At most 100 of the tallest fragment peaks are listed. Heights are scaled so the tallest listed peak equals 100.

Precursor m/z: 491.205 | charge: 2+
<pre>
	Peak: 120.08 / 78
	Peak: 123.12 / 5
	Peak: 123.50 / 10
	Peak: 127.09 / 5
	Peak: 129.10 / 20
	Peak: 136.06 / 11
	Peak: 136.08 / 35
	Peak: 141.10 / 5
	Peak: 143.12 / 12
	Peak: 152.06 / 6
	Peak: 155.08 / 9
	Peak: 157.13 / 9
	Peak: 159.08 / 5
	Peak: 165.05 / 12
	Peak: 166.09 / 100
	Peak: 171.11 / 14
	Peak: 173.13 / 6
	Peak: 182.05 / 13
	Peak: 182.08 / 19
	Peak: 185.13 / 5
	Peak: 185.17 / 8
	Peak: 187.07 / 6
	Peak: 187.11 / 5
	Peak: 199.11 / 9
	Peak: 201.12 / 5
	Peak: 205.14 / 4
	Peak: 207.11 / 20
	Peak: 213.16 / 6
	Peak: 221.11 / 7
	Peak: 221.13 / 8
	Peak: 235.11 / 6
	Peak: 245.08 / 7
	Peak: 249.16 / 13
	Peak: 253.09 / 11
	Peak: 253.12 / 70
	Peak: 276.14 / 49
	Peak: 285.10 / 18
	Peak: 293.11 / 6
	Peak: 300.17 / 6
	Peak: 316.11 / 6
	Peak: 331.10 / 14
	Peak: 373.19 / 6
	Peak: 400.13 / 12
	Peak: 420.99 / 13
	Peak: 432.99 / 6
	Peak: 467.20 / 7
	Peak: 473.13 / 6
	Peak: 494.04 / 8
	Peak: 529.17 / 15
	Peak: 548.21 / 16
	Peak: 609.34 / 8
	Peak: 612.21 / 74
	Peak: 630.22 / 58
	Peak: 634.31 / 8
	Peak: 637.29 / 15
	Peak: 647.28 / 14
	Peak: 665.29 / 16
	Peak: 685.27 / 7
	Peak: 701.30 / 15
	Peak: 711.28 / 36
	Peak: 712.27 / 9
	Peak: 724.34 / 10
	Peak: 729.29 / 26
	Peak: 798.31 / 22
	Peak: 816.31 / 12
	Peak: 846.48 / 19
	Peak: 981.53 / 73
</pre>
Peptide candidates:
1. HM[+15.9949]DETVSF: 99%
Mods: oxidation on M2
Elemental formula: C41H60N10O16S
From protein: Probable ATP-dependent RNA helicase DDX10 (DDX10, Q13206)
Organism: Homo sapiens
Neutral mass: 980.395 Da
Peak annotations:
- 166.09: y1
- 612.21: b5-H2O
- 253.12: y2
- 630.22: b5
- 711.28: b6-H2O
- 729.29: b6
- 798.31: b7-H2O
- 285.10: b2
- 665.29: b6-CH4SO
- 529.17: b4
- 816.31: b7
- 400.13: b3
- 221.11: b2-CH4SO
- 245.08: int. DE
- 235.11: y2-H2O
- 173.13: int. TV-CO
- 201.12: int. TV
- 187.11: int. VS

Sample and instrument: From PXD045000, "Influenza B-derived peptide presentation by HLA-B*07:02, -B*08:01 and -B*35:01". The sample material stems from Homo sapiens. Sample conditions: strain: C1R.B*35:01; material: B-lymphoblastoid cells; genotype: transfected with HLA-B*35:01; treatment: uninfected; extract: HLA class I peptides immunopurified with W6/32 antibody; fraction: pool 7. No enzymatic digestion preceded the measurement of these peptides. Source instrument: Q Exactive.